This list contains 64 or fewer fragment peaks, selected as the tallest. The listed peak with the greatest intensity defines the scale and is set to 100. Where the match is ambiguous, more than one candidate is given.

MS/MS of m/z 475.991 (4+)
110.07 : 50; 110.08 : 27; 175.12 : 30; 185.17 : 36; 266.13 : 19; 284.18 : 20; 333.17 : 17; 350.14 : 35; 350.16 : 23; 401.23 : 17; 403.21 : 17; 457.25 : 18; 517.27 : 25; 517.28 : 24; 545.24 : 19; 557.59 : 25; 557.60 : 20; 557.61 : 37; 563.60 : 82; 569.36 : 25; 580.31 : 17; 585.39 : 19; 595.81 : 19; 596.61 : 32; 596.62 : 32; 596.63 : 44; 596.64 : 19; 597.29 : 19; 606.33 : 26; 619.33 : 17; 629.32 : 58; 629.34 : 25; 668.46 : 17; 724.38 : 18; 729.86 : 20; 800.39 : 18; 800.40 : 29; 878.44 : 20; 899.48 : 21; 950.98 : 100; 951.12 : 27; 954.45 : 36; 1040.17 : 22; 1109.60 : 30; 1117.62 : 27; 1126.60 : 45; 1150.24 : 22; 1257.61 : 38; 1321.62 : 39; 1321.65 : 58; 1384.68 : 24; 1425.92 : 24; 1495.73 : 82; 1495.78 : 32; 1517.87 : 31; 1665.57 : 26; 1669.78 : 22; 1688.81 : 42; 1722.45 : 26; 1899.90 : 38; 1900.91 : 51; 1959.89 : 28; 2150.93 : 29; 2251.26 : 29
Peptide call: LVETHMARVEAM[Oxidation]LNDR (99%)
Modifications: oxidation on M12 | Chemical formula: C78H133N25O26S2 | Explained intensity: 31% | Bond coverage: 8 of 15 | Protein: Amyloid-beta precursor protein (APP, P05067) | Taxon: Homo sapiens | Neutral mass: 1899.935 Da | Order taken from the database: E3-T4, A7-A11, L13-D15
Annotated peaks: 110.07 [imm H] | 175.12 [y1] | 185.17 [a2] | 517.27 [y4] | 563.60 [y14+++] | 580.31 [b5] | 595.81 [y10++] | 596.62 [y15+++] | 619.33 [b11++] | 729.86 [y12++] | 800.39 [y7-CH4SO] | 950.98 [precursor++] | 1126.60 [y10-CH4SO] | 1321.65 [y11] | 1384.68 [b12] | 1688.81 [y14]

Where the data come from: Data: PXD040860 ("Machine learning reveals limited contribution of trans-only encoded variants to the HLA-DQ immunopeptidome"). The origin of the sample is Homo sapiens. Sample conditions: run type: fraction series; strain: IHW09013; material: HLA-homozygous B lymphoblastoid cells; medium: RPMI with 15% fetal bovine serum and sodium pyruvate; extract: HLA-DQ-bound peptides (SPVL3 antibody affinity eluate); fraction: RP-HPLC fraction 22. Was there a digestion step? No, the peptides were measured without protease treatment. Instrument = TripleTOF 5600.